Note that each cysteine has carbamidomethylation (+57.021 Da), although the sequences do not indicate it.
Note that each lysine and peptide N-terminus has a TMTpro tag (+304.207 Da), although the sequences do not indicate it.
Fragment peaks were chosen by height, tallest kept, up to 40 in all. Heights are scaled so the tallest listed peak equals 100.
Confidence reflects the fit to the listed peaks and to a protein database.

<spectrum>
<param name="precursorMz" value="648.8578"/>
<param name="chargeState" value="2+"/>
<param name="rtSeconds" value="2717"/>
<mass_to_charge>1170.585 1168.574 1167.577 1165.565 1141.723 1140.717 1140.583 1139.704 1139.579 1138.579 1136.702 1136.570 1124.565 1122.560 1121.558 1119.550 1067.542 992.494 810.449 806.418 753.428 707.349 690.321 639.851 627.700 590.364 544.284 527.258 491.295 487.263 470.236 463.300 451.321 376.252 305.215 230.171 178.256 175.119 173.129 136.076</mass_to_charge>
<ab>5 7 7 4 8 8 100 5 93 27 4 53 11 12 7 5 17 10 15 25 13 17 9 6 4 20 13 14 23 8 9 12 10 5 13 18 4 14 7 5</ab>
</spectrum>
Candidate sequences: {"WVYGPGGTR": 0.99}
Calculated monoisotopic mass: 1295.6947 Da
Error: +4.9 ppm
Protein's organism: Mus musculus
Fragment assignments: y8 = 806.418 | b1 = 491.295 | b2 = 590.364 | y7 = 707.349 | b4 = 810.449 | y1 = 175.119 | y6-NH3 = 527.258 | b3 = 753.428 | y6 = 544.284 | cleaved tag = 305.215 | a1 = 463.300 | y5-NH3 = 470.236 | y7-NH3 = 690.321 | y5 = 487.263 | p-H2O++ = 639.851 | Imm-Y = 136.076

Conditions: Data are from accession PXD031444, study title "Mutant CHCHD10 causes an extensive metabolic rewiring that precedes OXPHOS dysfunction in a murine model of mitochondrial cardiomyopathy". The specimen is from Mus musculus. Conditions of this sample: material: heart. Proteolytic enzyme: trypsin. Precursors were fragmented using HCD; instrument: Orbitrap Fusion Lumos.